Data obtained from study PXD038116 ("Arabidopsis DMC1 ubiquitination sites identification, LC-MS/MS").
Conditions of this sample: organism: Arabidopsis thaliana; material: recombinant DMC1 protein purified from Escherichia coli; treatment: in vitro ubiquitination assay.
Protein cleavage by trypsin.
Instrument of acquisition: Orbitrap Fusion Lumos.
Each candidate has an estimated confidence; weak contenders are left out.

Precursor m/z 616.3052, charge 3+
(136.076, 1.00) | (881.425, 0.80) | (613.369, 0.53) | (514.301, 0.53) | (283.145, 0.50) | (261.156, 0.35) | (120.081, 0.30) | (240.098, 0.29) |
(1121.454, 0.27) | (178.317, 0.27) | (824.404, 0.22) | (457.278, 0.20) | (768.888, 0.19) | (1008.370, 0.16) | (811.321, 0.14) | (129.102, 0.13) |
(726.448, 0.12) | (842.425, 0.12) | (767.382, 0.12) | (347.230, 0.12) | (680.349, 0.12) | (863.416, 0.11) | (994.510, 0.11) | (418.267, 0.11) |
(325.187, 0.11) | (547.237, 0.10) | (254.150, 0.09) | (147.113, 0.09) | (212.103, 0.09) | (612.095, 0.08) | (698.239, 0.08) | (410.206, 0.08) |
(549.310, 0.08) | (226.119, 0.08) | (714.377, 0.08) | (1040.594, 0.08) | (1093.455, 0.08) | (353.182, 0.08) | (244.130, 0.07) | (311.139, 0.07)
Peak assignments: 120.08 -> imm. F, 129.10 -> y1-18, 136.08 -> imm. Y, 147.11 -> y1, 244.13 -> y2-17, 254.15 -> int(VGP), 261.16 -> y2, 283.15 -> a2, 311.14 -> b2, 457.28 -> y4, 514.30 -> y5, 613.37 -> y6, 726.45 -> y7, 768.89 -> y14^2, 842.43 -> y15^2, 1008.37 -> b8, 1093.46 -> a9, 1121.45 -> b9
Possible identities: {"YFDEDHSNLIVGPVNK": 0.99}
Theoretical neutral mass: 1845.8897 Da
Observed mass: 1845.894 Da